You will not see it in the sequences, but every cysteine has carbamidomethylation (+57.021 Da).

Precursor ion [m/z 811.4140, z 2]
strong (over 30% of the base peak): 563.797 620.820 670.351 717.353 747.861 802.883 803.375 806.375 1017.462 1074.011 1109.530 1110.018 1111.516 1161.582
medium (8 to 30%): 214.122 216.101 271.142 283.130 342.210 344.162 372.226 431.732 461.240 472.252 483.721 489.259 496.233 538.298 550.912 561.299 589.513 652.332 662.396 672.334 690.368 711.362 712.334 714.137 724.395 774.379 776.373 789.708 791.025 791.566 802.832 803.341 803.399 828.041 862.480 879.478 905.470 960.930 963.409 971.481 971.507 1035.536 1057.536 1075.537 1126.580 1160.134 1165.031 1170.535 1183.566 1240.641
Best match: YTPVQQGPVGVNVTY
Est. probability: 99%
Modifications: none
Chemical formula: C74H112N18O23
Monoisotopic mass: 1620.8148 Da
Precursor mass error: -0.8 ppm
Share of listed intensity explained: 16%
Backbone bonds with an ion: 7 of 14
From protein: Filamin-A (FLNA, P21333)
Organism: Homo sapiens
Peptide ends: one end was not made by the enzyme
Assigned peaks: y2 = 283.130, b3-H2O = 344.162, b4 = 461.240, y4 = 496.233, y6 = 652.332, b6 = 717.353, b7 = 774.379, y9 = 905.470, b11 = 1126.580, y11 = 1161.582, b12 = 1240.641

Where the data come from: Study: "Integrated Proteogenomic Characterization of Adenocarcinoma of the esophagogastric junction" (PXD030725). Sample source (organism): Homo sapiens. The sample: material: esophagogastric junction tissue. Digestion was done with trypsin. What were the spectra measured on? autoflex.